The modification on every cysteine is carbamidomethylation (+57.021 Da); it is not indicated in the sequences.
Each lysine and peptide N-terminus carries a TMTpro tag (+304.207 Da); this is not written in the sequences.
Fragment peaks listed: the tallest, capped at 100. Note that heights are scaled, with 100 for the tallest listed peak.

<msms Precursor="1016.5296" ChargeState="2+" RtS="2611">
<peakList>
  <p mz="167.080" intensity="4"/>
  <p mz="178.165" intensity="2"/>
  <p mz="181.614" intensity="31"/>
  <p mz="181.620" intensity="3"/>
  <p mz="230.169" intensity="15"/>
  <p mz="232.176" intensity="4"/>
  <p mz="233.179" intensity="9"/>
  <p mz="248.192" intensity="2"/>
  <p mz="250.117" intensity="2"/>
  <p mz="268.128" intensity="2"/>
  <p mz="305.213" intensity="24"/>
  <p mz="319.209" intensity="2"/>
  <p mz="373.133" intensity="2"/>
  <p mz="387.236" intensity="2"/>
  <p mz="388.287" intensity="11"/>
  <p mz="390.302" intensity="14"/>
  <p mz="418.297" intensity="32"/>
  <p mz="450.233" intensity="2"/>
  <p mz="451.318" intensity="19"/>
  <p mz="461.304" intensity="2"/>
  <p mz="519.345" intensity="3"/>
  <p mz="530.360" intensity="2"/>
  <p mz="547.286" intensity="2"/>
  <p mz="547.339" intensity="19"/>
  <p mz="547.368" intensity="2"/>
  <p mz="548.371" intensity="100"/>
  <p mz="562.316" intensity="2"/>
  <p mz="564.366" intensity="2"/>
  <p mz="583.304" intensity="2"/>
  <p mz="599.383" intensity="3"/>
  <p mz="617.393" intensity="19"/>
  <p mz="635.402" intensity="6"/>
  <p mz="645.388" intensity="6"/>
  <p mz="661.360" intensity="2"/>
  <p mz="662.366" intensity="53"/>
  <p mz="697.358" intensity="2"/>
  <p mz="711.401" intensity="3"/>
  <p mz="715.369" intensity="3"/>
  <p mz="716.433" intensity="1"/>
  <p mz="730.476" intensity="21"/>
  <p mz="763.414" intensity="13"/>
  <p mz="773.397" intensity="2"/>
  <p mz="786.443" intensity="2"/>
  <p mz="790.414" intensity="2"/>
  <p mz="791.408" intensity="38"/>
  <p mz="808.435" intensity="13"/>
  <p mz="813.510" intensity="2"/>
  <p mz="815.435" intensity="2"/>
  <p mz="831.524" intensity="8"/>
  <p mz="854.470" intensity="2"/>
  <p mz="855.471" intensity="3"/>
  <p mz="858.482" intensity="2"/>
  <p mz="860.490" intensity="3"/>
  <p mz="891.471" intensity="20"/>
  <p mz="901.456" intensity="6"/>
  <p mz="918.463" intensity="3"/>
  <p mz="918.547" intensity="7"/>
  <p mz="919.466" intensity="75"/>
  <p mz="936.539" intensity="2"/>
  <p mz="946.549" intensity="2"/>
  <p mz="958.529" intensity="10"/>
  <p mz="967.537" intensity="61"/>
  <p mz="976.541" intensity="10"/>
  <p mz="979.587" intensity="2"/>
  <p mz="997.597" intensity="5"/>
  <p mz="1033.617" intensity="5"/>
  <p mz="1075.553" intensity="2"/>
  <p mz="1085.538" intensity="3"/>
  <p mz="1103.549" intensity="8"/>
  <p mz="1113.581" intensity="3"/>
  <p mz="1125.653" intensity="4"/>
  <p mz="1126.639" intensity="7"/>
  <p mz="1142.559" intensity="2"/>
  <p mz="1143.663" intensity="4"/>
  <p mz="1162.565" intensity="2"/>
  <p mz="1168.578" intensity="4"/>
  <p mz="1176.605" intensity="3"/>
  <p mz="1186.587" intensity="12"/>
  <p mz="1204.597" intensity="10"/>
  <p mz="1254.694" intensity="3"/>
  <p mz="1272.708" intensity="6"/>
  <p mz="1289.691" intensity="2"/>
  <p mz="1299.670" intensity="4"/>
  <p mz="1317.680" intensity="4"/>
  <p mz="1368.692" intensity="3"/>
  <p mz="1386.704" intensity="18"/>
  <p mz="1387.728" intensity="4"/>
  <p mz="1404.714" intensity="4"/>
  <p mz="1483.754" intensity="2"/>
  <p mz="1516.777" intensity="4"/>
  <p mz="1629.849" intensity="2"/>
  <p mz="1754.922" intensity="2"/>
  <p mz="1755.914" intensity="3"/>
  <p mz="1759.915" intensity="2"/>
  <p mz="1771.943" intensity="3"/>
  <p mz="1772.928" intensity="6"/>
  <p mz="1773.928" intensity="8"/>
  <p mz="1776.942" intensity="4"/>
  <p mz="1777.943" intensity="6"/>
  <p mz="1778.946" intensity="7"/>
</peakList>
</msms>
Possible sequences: {"LEDEQPSTLS[Phospho]PK": 0.99}
Mods: phosphorylation on S10
Elemental formula: C73[13C]14H145N16[15N]4O32P
Theoretical neutral mass: 2031.0422 Da
Mass error: +1.2 ppm
Share of listed intensity explained: 71%
Backbone bonds with an ion: 10 of 11
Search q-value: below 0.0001
Precursor neutral mass: 2031.045 Da
Order not shown by the fragments: P6-S7
Fragment matches:
- tag ion, 305.213
- internal DEQ, 373.133
- a1, 390.302
- b1, 418.297
- y1, 451.318
- a2, 519.345
- y2-H2O, 530.360
- b2, 547.339
- y2, 548.371
- y3-H3PO4, 617.393
- b3, 662.366
- y3-H2O, 697.358
- y3, 715.369
- y4-H3PO4, 730.476
- a4, 763.414
- b4-H2O, 773.397
- b4, 791.408
- y5-H3PO4, 831.524
- a5, 891.471
- b5-H2O, 901.456
- y6-H3PO4, 918.547
- b5, 919.466
- precursor-H3PO4++, 967.537
- a7, 1075.553
- b7-H2O, 1085.538
- b7, 1103.549
- y7, 1113.581
- y8-H3PO4, 1143.663
- a8, 1176.605
- b8-H2O, 1186.587
- b8, 1204.597
- y9-H3PO4, 1272.708
- a9, 1289.691
- b9-H2O, 1299.670
- b9, 1317.680
- b10-H3PO4, 1386.704
- y10-H3PO4, 1387.728
- b11-H3PO4, 1483.754
- y11-H3PO4, 1516.777

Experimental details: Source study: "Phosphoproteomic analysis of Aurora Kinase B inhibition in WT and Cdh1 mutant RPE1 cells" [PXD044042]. The sample originates from Homo sapiens. Recorded for this sample: strain: RPE1; material: cells; tmt mix: wild type and Cdh1 mutant, barasertib and untreated. Enzyme used for proteolysis: trypsin. Precursors were fragmented using HCD; instrument: Orbitrap Eclipse.